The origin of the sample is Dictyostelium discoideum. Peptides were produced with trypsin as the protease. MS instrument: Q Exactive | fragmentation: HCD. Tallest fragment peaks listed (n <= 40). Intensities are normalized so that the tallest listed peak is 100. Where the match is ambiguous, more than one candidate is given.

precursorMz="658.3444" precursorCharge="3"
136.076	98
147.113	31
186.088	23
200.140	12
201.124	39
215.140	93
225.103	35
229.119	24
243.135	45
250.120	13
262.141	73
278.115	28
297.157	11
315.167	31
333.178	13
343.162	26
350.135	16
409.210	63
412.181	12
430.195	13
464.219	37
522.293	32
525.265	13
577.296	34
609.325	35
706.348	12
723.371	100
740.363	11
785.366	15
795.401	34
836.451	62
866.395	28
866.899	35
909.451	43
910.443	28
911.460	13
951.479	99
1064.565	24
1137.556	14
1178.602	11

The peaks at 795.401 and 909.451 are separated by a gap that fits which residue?
Between the peaks lies a gap of 114.050, matching asparagine (N), for which the residue mass is 114.043.

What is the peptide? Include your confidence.
#1 VKEGYFANIDINSLFDK (prob. 99%)

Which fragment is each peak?
y1 147.113
y2 262.141
y3 409.210
y4 522.293
y5 609.325
y6 723.371
y7 836.451
y8 951.479
y9 1064.565
y10 1178.602
b5 577.296
b7 795.401
b8 909.451
b10 1137.556
b6-H2O 706.348
AN internal 186.088
SL internal 201.124
ID internal 229.119
KEG-H2O internal 297.157
KEG internal 315.167
NID internal 343.162
EGY internal 350.135
DINS internal 430.195
immonium Y 136.076

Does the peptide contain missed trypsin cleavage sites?
1 found, after K2.

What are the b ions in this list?
b5, b7, b8 and b10.